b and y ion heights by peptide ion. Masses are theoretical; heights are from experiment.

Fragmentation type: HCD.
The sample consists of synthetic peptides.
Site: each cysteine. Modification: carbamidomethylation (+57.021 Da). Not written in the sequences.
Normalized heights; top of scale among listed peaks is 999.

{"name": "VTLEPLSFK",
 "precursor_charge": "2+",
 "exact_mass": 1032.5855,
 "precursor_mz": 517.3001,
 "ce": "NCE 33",
 "peak_mz": [147.1128, 201.1234, 294.1812, 314.2074, 381.2133, 417.2420, 443.2500, 494.2973, 540.3028, 591.3501, 720.3926, 833.4767, 934.5244],
 "height": [50, 270, 90, 10, 230, 30, 10, 40, 20, 999, 280, 500, 290],
 "assignment": ["y1", "b2", "y2", "b3", "y3", "y7++", "b4", "y4", "b5", "y5", "y6", "y7", "y8"]}

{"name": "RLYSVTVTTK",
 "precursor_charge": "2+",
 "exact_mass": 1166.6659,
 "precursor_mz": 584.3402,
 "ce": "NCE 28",
 "peak_mz": [147.1128, 248.1605, 270.1924, 349.2082, 360.7056, 410.2398, 433.2558, 448.2766, 460.7636, 520.2878, 549.3243, 619.3562, 648.3926, 720.4039, 735.4247, 819.4723, 898.4880, 920.5200, 1011.5721, 1021.5677],
 "height": [599, 899, 30, 759, 100, 30, 30, 130, 120, 50, 110, 340, 20, 549, 40, 999, 60, 889, 90, 569],
 "assignment": ["y1", "y2", "b2", "y3", "b6++", "b7++", "b3", "y4", "b8++", "b4", "y5", "b5", "y6", "b6", "y7", "b7", "y8", "b8", "y9", "b9"]}

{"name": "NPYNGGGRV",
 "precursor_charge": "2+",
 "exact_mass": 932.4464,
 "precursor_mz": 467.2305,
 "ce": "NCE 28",
 "peak_mz": [212.1030, 331.2088, 361.6826, 375.1663, 388.2303, 408.6910, 410.2090, 445.2518, 489.2092, 559.2947, 722.3580, 819.4108],
 "height": [100, 60, 30, 190, 90, 30, 679, 569, 30, 999, 490, 50],
 "assignment": ["b2", "y3", "y7++", "b3", "y4", "b8++", "y8++", "y5", "b4", "y6", "y7", "y8"]}